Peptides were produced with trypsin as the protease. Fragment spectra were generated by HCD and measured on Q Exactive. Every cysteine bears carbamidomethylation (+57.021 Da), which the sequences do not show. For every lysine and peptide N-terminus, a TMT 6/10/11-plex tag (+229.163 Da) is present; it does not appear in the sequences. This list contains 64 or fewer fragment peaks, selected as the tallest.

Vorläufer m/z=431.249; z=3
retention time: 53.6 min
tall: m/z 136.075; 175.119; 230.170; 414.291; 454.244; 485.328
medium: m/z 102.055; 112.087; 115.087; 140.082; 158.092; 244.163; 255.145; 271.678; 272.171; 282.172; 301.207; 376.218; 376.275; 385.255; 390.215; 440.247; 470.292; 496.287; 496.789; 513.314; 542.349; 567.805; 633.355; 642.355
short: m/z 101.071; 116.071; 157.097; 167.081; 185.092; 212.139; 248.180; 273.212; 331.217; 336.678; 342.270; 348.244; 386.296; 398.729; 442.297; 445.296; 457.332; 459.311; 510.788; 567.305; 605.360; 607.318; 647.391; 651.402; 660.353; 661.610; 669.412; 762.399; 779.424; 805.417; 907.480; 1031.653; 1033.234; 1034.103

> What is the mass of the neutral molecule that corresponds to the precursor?
Evaluating 3 × (m/z − 1.00728) gives 1290.725 Da.

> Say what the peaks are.
101.071: imm Q
102.055: imm E
112.087: imm R-NH3
136.075: imm Y
158.092: y1-NH3
175.119: y1
230.170: tag ion
244.163: b2++
255.145: y2-NH3
272.171: y2
331.217: b1
385.255: y3
390.215: b4++
454.244: b5++
470.292: b2-NH3
496.287: y4-NH3
510.788: b6++
513.314: y4
633.355: b3-NH3
642.355: y5
762.399: b4-NH3
779.424: b4
805.417: y6
907.480: b5

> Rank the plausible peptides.
TRYEQLPR
Match probability: 99%

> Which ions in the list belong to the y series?
y1, y2, y3, y4, y5 and y6.

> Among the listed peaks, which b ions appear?
b1, b2, b4, b5 and b6.

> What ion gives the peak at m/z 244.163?
Peak at m/z 244.163, assigned b2++: the first 2 residues (TR), charge 2+.

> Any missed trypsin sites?
Yes, 1: after R2.